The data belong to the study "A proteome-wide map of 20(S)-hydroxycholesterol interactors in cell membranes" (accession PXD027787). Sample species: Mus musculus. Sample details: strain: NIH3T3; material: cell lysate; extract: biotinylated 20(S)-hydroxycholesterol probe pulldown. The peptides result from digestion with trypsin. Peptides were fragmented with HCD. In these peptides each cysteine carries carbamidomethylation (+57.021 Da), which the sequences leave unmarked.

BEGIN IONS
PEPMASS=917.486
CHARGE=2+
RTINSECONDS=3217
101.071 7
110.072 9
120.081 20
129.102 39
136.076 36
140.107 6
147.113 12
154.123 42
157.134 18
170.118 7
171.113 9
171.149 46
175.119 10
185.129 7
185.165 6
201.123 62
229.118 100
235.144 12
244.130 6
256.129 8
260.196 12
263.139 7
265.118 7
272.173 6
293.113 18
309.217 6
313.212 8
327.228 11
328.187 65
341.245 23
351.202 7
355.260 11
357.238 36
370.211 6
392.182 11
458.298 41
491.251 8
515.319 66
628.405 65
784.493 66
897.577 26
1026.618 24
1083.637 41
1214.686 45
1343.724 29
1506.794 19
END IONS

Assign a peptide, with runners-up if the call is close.
DIVYEMGELGVLGPTIK
Match probability: 0.99

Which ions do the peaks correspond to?
y(1)-H2O 129.102
imm Y 136.076
y(1) 147.113
internal LG 171.113
a(2) 201.123
b(2) 229.118
internal VY-CO 235.144
internal GPT 256.129
y(2) 260.196
internal VY 263.139
internal YE-CO 265.118
internal YE 293.113
b(3) 328.187
internal VYE 392.182
y(4) 458.298
b(4) 491.251
y(5) 515.319
y(6) 628.405
y(8) 784.493
y(9) 897.577
y(10) 1026.618
y(11) 1083.637
y(12) 1214.686
y(13) 1343.724
y(14) 1506.794

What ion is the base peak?
Peak m/z 229.118 -> b(2): the first 2 residues (DI), charge 1+.

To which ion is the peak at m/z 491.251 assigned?
What appears at m/z 491.251 is b(4), namely the first 4 residues (DIVY), charge 1+.

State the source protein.
Glutaryl-CoA dehydrogenase, mitochondrial (Gcdh, Q60759), residues 95 to 111.

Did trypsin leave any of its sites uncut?
Count: 0.